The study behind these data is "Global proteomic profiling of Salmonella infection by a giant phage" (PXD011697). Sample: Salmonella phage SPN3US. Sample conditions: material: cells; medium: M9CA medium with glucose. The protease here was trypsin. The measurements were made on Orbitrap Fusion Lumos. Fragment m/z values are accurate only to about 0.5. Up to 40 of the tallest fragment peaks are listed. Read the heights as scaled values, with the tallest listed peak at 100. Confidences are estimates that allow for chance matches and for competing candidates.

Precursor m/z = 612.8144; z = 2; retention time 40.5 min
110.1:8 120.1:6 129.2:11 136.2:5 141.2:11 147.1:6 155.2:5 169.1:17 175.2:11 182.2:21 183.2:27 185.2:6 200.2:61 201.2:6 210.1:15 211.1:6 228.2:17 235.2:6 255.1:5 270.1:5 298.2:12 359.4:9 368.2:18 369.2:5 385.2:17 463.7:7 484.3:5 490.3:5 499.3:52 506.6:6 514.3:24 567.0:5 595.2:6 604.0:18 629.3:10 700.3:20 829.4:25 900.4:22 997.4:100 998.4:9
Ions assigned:
- y1, 175.2
- y3, 385.2
- y4, 514.3
- y5, 629.3
- y6, 700.3
- y7, 829.4
- y8, 900.4
- y9, 997.4
- y9++, 499.3
- b2, 228.2
- y2-H2O, 270.1
- y9-H2O++, 490.3
- b2-H2O, 210.1
- a2, 200.2
- a4 or y3-NH3, 368.2
- precursor-H2O++, 604.0
- y9 M+1, 998.4
Likeliest peptide: QVPAEADEPLR
How sure: 99%
Modifications: none
Error: -0.3 ppm
Share of listed intensity explained: 68%
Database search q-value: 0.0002
Source protein: N-acetyltransferase domain-containing protein (SPN3US_0191, G5DET4)
Position in protein: 148-158
Order not fixed by the main ion series: Q1-V2, P9-L10